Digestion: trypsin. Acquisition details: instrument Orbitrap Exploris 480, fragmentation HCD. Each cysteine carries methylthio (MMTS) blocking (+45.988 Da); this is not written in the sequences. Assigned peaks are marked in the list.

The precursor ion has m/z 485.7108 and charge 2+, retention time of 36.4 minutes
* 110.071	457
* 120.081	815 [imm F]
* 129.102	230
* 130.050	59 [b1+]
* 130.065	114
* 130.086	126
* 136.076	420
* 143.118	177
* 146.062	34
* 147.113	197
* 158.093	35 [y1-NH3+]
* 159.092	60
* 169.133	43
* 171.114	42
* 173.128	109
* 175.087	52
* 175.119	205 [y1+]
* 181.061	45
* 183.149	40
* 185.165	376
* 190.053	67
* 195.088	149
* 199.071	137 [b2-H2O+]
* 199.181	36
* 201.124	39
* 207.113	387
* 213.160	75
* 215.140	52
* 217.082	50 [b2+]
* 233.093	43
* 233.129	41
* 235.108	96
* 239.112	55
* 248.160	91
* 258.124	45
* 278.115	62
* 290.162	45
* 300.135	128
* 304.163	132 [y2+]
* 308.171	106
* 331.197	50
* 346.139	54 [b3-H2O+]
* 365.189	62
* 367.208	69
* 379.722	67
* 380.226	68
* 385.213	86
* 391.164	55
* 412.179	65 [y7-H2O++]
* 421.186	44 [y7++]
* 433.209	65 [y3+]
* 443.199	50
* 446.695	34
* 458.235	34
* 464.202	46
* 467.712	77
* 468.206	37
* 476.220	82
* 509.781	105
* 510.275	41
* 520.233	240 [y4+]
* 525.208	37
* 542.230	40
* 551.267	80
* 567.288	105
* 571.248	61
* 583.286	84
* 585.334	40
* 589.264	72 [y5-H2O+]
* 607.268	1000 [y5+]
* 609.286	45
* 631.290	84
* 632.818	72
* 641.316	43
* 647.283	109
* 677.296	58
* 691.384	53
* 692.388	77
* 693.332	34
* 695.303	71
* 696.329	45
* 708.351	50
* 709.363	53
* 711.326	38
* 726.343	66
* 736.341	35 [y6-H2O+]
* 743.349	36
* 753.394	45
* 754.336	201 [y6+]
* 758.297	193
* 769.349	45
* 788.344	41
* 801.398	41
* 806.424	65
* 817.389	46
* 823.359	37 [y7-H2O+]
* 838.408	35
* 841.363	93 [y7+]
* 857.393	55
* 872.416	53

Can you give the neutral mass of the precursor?
969.407 Da, calculated as (m/z − 1.00728) × 2.

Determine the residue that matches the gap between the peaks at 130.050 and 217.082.
The residue mass of serine (S) is 87.032, which matches the gap of 87.032.

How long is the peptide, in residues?
A total of 8 residues.

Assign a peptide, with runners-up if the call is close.
1. [+42.0106]-SSFSSEER (99%)

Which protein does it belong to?
inorganic diphosphatase (Ppa1, Q499R7), residues 44 to 51.

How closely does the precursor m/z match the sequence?
That is an error of +3.2 ppm, since the calculated m/z is 485.7093.

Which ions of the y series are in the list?
y1, y2, y3, y4, y5, y6 and y7.